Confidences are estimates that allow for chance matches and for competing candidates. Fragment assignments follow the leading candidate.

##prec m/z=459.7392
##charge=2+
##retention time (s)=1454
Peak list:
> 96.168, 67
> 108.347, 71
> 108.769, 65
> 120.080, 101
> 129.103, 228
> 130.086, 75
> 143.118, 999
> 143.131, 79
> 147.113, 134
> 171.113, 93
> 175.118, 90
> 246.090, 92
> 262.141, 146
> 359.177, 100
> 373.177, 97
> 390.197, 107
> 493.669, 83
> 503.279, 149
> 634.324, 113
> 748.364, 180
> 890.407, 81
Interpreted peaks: y1 147.113; y2 262.141; y3 390.197; y4 503.279; y5 634.324; y6 748.364; b2 171.113; y1-18 129.103; y1-17 130.086; y3-17 373.177; a2 143.118; internal NM 246.090; internal INM 359.177
Best match: GINMLQDK [99%]
Mods: none
Chemical formula: C38H67N11O13S
Bonds covered: 6 of 7
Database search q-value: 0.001

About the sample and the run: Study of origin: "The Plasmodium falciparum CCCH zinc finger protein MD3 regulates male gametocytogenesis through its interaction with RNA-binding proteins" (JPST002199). Conditions of this sample: organism: Plasmodium falciparum. The sample was digested using trypsin. Peptide fragmentation: HCD.